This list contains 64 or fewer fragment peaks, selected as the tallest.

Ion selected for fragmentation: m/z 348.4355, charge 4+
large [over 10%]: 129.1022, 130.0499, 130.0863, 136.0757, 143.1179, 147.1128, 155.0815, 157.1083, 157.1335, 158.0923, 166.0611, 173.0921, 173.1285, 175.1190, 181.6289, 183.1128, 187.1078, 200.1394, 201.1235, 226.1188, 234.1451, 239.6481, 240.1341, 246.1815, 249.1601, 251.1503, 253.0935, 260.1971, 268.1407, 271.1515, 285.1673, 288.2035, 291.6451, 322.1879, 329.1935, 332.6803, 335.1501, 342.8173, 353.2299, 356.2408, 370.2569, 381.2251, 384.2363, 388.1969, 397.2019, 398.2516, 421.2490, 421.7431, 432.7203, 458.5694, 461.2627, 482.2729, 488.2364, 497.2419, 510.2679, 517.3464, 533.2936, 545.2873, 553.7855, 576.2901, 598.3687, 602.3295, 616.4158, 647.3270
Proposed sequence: QRLEAEADRFR, near certain
Modifications: none; Chemical formula: C58H95N21O19; Monoisotopic mass: 1389.7113 Da; Error: +1.1 ppm; Explained intensity: 41%
Ion assignments: 157.1083 y1-H2O | 158.0923 y1-NH3 | 175.1190 y1 | 239.6481 y3++ | 268.1407 b2-NH3 | 285.1673 b2 | 322.1879 y2 | 332.6803 y5++ | 370.2569 a3 | 381.2251 b3-NH3 | 388.1969 y6-H2O++ | 397.2019 y6++ | 398.2516 b3 | 432.7203 y7++ | 461.2627 y3-NH3 | 488.2364 y8-H2O++ | 497.2419 y8++ | 510.2679 b4-NH3 | 553.7855 y9++ | 576.2901 y4-NH3 | 647.3270 y5-NH3

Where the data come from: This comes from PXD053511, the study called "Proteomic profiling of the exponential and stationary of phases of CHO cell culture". The sample derives from Cricetulus griseus. Recorded for this sample: strain: CHO-K1GS (non-antibody producing); material: cell pellet; medium: CD FortiCHO with 4 mM L-glutamine; treatment: cycloheximide before harvest; dose: 100 µg/ml for 5 min; time: 96 h (exponential phase). The protease used was trypsin. The instrument in this experiment was Orbitrap Eclipse; ions were fragmented by HCD.